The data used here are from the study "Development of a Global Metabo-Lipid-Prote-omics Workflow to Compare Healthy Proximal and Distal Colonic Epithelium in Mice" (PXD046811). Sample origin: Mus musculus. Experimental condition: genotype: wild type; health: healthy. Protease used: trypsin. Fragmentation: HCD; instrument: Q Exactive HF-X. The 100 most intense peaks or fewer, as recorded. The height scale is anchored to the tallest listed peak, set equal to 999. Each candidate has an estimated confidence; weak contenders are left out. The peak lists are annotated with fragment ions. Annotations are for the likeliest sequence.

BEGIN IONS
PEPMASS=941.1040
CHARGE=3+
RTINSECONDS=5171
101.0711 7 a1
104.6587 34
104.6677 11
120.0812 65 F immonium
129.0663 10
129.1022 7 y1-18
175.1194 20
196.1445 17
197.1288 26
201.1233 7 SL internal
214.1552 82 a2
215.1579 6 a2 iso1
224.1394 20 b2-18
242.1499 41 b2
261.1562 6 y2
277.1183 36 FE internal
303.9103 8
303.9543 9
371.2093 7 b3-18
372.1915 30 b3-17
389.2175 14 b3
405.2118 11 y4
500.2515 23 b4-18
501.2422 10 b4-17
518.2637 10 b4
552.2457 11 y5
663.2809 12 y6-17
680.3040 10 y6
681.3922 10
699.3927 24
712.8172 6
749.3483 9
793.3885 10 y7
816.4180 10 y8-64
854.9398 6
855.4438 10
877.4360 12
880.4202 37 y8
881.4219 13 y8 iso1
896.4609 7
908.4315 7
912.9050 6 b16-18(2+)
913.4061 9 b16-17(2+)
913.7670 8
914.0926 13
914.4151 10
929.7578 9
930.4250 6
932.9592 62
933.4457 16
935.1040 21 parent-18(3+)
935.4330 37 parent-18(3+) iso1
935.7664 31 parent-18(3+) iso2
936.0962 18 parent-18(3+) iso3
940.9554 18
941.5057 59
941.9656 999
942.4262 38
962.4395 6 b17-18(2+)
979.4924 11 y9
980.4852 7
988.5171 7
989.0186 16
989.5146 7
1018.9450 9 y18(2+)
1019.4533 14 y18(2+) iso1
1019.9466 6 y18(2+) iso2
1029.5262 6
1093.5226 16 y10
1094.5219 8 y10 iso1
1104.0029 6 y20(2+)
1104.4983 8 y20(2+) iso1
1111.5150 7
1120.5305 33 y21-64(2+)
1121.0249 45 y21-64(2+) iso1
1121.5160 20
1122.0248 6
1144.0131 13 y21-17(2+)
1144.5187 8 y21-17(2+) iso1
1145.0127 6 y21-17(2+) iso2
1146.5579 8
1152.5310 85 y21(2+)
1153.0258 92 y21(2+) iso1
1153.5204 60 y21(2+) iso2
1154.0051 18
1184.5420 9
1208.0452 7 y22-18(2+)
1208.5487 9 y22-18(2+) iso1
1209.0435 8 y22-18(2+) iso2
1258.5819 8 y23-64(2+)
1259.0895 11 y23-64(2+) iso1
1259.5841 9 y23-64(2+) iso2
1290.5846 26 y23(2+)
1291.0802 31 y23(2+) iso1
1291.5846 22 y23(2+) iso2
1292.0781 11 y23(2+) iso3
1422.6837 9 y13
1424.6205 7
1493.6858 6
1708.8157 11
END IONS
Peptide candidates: {"QIFEPGLGMEHC[Carbamidomethyl]DTLNVSLQM[Oxidation]GSNK": "secure, 99%"}
Monoisotopic mass: 2820.2881 Da
Bonds covered: 14 of 24
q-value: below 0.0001
Taxon: Mus musculus
Observed mass: 2820.290 Da
Residues the ladder does not order: Q1-I2, G6-L7, G8-C12, D13-L15, G22-S23, N24-K25